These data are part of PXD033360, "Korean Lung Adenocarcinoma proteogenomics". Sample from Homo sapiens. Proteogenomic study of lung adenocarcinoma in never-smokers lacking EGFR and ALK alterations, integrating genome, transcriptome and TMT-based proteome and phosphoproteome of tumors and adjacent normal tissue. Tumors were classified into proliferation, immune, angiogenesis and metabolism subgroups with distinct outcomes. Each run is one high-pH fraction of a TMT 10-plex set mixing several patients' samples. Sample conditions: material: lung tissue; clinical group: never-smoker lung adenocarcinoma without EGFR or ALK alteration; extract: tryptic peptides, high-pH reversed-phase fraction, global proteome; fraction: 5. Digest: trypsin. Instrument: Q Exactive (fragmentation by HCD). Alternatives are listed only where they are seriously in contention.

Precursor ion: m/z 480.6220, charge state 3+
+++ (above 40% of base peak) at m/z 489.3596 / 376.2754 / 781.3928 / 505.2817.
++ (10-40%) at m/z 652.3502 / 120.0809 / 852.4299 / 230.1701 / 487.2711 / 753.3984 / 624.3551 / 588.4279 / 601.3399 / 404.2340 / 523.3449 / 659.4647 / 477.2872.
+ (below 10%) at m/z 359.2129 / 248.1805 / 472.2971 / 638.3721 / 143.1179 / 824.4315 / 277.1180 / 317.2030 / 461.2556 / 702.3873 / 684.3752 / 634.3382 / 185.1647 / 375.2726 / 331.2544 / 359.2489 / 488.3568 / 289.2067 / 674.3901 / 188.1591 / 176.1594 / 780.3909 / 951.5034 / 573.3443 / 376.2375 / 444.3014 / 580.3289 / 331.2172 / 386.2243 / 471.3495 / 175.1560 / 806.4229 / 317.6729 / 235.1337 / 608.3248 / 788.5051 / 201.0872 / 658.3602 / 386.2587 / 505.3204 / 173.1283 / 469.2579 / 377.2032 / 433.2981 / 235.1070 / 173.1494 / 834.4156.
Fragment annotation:
376.2754: y1
489.3596: y2
588.4279: y3
659.4647: y4
788.5051: y5
317.2030: b1
404.2340: b2
505.2817: b3
652.3502: b4
781.3928: b5
852.4299: b6
951.5034: b7
359.2489: y1-NH3
471.3495: y2-H2O
386.2243: b2-H2O
487.2711: b3-H2O
634.3382: b4-H2O
834.4156: b6-H2O
289.2067: a1
376.2375: a2
477.2872: a3
624.3551: a4
753.3984: a5
824.4315: a6
201.0872: internal EA
277.1180: internal FE
120.0809: imm(F)
230.1701: tag ion
Best match: (tmt)-SSTFEAVLK(tmt)
Conf.: almost certain
Chemical formula: C60[13C]8H112N12[15N]2O19
Precursor mass error: +0.3 ppm
Share of listed intensity explained: 83%
Bond coverage: 8 of 8
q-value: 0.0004
Protein: Ras-related protein Rab-32 (RAB32, Q13637)
Stretches of unproven order: none